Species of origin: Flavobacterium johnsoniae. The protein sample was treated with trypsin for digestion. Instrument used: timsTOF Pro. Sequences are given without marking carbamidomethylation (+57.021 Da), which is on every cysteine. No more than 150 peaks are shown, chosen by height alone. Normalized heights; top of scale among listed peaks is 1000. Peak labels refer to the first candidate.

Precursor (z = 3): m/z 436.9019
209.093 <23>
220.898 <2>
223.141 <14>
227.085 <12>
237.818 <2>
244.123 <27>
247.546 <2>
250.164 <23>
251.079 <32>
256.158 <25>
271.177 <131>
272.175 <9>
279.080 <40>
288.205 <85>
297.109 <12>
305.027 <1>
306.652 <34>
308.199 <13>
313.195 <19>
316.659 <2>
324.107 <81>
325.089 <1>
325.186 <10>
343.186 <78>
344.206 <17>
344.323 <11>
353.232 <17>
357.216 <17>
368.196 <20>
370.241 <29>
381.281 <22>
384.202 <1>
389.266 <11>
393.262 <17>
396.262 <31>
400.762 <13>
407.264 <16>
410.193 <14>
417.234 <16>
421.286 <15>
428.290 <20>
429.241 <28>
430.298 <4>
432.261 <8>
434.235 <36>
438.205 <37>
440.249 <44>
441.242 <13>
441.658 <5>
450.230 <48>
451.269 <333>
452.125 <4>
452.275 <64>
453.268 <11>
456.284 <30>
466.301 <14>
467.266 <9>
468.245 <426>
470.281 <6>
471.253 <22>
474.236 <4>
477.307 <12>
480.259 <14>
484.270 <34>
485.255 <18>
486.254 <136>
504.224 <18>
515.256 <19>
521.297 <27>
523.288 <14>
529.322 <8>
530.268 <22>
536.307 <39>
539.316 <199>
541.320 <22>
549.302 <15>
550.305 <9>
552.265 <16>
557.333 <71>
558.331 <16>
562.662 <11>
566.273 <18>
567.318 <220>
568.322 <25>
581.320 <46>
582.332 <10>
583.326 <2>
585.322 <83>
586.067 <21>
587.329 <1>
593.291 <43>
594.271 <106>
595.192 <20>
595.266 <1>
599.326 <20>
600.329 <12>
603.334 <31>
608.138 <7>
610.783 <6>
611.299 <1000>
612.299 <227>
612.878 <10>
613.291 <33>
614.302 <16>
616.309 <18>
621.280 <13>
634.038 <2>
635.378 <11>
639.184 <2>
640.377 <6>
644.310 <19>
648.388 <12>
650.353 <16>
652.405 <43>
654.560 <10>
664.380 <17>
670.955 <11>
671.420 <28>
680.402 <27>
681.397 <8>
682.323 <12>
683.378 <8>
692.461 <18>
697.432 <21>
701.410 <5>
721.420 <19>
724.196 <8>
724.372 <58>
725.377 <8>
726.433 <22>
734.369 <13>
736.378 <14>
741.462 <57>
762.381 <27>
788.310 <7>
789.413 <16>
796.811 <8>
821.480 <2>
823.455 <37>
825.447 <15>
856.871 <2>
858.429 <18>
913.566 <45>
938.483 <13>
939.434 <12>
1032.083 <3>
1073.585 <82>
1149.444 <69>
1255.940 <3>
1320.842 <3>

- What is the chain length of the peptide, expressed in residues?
  10 amino acid residues.

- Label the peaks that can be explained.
  y2 at 288.21, y3 at 451.27, y4 at 611.30, y5 at 724.37, y6 at 823.46, y7 at 938.48, b4 at 486.25, b5 at 585.32, b7 at 858.43, y2-NH3 at 271.18, y3-NH3 at 434.24, y4-H2O at 593.29, y4-NH3 at 594.27, y9-H2O++ at 581.32, b4-H2O at 468.25, b5-H2O at 567.32, b6-H2O at 680.40, b6-NH3 at 681.40, a5 at 557.33, IKD internal at 357.22, IKDV internal at 456.28, y3 isotope at 452.28, a5 isotope at 558.33, b5-H2O isotope at 568.32, y4 isotope at 612.30, y5 isotope at 725.38

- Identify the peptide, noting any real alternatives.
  {"EIKDVLCYLR": "secure, 99%"}

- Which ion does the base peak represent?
  m/z 611.299 is labelled y4, which refers to the last 4 residues (CYLR), charge 1+.

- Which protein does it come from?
  DNA 3'-5' helicase (SAMN05444388_11062, A0A1M5SN30), residues 393 to 402 (other genes whose proteins hold it: 1).

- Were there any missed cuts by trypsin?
  The sequence shows 1: after K3.